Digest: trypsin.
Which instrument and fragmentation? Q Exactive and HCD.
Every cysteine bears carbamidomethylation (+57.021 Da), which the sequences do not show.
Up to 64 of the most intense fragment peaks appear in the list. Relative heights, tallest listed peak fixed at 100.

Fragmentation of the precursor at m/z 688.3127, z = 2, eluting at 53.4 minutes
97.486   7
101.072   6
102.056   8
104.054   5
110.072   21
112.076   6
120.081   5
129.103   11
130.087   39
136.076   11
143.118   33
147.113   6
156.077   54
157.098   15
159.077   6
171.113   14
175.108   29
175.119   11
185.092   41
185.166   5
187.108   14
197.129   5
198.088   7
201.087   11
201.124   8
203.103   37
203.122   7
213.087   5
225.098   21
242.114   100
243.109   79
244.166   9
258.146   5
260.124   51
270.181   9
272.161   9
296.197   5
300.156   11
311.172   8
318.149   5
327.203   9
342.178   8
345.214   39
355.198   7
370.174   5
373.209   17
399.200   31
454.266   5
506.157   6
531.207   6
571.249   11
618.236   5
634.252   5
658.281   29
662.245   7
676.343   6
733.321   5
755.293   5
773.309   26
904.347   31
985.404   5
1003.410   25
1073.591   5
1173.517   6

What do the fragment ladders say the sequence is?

A neutral mass of 1374.611 Da follows from the precursor at m/z 688.3127 with charge 2+.

In the y series, reading runs from the C-terminus and begins at water plus a proton (19.018):
y1 156.077: +137.059 = H
y2 243.109: +87.032 = S
y3 342.178: +99.069 = V
y4 399.200: +57.022 = G
y6 571.249: +172.049 = maybe D + G; order not shown
y7 658.281: +87.032 = S
y8 773.309: +115.028 = D
y9 904.347: +131.038 = M
y10 1003.410: +99.063 = V
y12 1173.517: +170.107 = maybe A + V, or G + L/I; order not shown
Last y ion to MH+: 202.10 = a mass that would fit T + T

The b series goes from the N-terminus, and its starting value is a proton (1.007):
b2 203.103: +202.096 = maybe A + M, or T + T; order not shown
b3 260.124: +57.021 = G
b4 373.209: +113.085 = L/I

So far the sequence reads <gap 202.096>GLVMDS<gap 172.049>GVSH, with masses in place of the unread parts. L = Leu or Ile.

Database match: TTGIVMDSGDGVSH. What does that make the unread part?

TT weighs 202.095, for the gap of 202.096.
GD weighs 172.048, for the gap of 172.049.
Total: 1374.609 Da calculated, 1374.611 Da from the precursor.

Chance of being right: 0.99
Ions assigned: {"imm(M)": 104.054, "imm(H)": 110.072, "int. GV-CO": 129.103, "int. GI-CO": 143.118, "y1": 156.077, "int. GV": 157.098, "int. TG": 159.077, "int. GI": 171.113, "a2": 175.108, "b2-H2O": 185.092, "int. VS": 187.108, "b2": 203.103, "y2-H2O": 225.098, "b3-H2O": 242.114, "y2": 243.109, "b3": 260.124, "int. GIV": 270.181, "int. TGI": 272.161, "y3": 342.178, "a4": 345.214, "b4-H2O": 355.198, "b4": 373.209, "y4": 399.200, "b5-H2O": 454.266, "y6": 571.249, "y7": 658.281, "y8-H2O": 755.293, "y8": 773.309, "y9": 904.347, "y10-H2O": 985.404, "y10": 1003.410, "y12": 1173.517}